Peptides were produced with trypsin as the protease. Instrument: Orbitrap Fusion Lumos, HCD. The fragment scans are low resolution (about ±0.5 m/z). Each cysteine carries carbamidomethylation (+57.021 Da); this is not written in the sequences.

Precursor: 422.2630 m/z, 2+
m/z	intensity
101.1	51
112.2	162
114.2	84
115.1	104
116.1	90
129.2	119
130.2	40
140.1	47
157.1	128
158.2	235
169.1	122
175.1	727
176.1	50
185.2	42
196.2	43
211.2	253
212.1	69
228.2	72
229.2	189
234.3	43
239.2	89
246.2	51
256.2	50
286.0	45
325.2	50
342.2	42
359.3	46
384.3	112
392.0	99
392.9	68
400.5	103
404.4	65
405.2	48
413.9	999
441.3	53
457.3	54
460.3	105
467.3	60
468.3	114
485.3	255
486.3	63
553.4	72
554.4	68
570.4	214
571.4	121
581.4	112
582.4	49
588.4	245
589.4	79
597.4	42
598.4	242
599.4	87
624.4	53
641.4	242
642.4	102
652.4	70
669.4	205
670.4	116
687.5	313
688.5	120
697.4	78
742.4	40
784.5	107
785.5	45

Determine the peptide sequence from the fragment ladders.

For precursor m/z 422.2630 and charge 2+: neutral mass 842.511 Da.

y series, read from the C-terminus, beginning at water plus a proton (19.018):
y1 175.1: +156.1 = R
y2 246.2: +71.1 = A
y3 359.3: +113.1 = L/I
y4 460.3: +101.0 = T
y5 588.4: +128.1 = K/Q
y6 687.5: +99.1 = V
From the end of the y ladder to the whole peptide (MH+): 156.0 = R

b ladder, read from the N-terminal end, beginning with a proton (1.007):
b2 256.2: +255.2 = a mass that would fit R + V
b3 384.3: +128.1 = K/Q
b4 485.3: +101.0 = T
b5 598.4: +113.1 = L/I
b6 669.4: +71.0 = A
Step from the final b ion to the whole peptide (MH+ - H2O): 156.1 = R

The spectrum is assigned to RVQTLAR, calculated mass 842.509 Da. Telling L from I or K from Q takes more than these masses.

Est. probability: 99%
Identified fragments: {"129.2": "a1", "157.1": "y1-H2O", "158.2": "y1-NH3", "175.1": "y1", "229.2": "y2-NH3", "239.2": "b2-NH3", "246.2": "y2", "256.2": "b2", "342.2": "y3-NH3", "359.3": "y3", "384.3": "b3", "457.3": "a4", "460.3": "y4", "467.3": "b4-H2O", "468.3": "b4-NH3", "485.3": "b4", "486.3": "b4 iso1", "570.4": "y5-H2O or a5", "581.4": "b5-NH3", "582.4": "b5-NH3 iso1", "588.4": "y5", "589.4": "y5 iso1", "598.4": "b5", "599.4": "b5 iso1", "641.4": "a6", "652.4": "b6-NH3", "669.4": "b6", "687.5": "y6", "688.5": "y6 iso1"}